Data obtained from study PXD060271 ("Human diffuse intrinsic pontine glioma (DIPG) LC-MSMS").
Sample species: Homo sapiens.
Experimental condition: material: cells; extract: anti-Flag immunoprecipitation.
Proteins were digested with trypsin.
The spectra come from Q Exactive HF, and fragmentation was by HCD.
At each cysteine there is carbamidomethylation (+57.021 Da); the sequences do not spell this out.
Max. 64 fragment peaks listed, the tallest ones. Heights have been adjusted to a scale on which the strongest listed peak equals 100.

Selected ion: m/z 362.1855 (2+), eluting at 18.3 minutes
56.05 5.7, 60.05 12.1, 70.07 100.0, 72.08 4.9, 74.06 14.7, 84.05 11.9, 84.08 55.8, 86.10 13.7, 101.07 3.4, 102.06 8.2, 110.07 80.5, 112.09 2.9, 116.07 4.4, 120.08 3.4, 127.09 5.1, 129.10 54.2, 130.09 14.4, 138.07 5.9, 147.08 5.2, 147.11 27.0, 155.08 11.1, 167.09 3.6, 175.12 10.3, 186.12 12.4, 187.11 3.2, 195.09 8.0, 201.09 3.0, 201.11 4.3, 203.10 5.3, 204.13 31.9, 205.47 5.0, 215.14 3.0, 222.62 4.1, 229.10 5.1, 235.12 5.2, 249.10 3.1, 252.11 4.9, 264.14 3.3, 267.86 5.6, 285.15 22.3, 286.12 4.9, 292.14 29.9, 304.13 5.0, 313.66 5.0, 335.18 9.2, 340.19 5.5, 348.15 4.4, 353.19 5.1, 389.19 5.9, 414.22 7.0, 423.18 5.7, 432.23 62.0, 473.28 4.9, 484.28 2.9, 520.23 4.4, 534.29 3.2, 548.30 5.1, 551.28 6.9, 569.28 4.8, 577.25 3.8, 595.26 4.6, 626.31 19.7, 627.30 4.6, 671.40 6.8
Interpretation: PGHPMGK (99%)
PTMs: none
Monoisotopic mass: 722.3534 Da
Precursor error: +4.2 ppm
Intensity explained: 75%
Cleavages seen: 6 of 6
Protein match: Nardilysin (NRDC, O43847)
Location: 336-342
Species: Homo sapiens
Measured neutral mass: 722.356 Da
Stretches of unproven order: none
Labelled peaks:
70.07: immonium P
110.07: immonium H
432.23: y4
84.08: immonium K-NH3
129.10: y1-H2O
204.13: y2
292.14: b3
147.11: y1
285.15: y5(2+)
626.31: y6
130.09: y1-NH3
186.12: y2-H2O
155.08: b2
335.18: y3
195.09: int GH
414.22: y4-H2O
389.19: b4
423.18: int GHPM
235.12: int HP
229.10: int PM
127.09: a2
313.66: y6(2+)
286.12: int PMG
569.28: y5
520.23: b5
201.11: int PM-CO
577.25: b6
167.09: int GH-CO
264.14: a3
187.11: y2-NH3